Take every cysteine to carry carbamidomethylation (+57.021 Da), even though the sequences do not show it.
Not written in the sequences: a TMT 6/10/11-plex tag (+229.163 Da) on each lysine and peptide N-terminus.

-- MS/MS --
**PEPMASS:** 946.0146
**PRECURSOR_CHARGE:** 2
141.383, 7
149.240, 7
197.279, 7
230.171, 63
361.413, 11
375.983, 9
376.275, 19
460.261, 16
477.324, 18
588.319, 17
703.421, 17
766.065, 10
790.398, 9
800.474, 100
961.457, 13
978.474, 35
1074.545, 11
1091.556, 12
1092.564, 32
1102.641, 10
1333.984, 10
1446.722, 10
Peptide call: TEQW(+15.99)STLPPETK
Confidence in the match: 90%
Other candidates: none
PTMs: oxidation on W4
Molecular formula: C79[13C]8H137N17[15N]2O27
Theoretical neutral mass: 1890.0140 Da
Error: +0.3 ppm
Share of listed intensity explained: 75%
Bonds covered: 8 of 11
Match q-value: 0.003
Neutral mass: 1890.015 Da
Annotated peaks:
230.171,intact tag
376.275,y1+
460.261,b2+
477.324,y2+
588.319,b3+
703.421,y4+
790.398,b4+
800.474,y5+
961.457,b6-NH3+
978.474,b6+
1074.545,b7-NH3+
1091.556,b7+

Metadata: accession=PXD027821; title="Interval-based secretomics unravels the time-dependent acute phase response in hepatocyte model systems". Sample organism: Homo sapiens. Sample conditions: material: secretome (cell culture supernatant). The protein sample was treated with trypsin for digestion. Measurements were performed with Q Exactive as the instrument.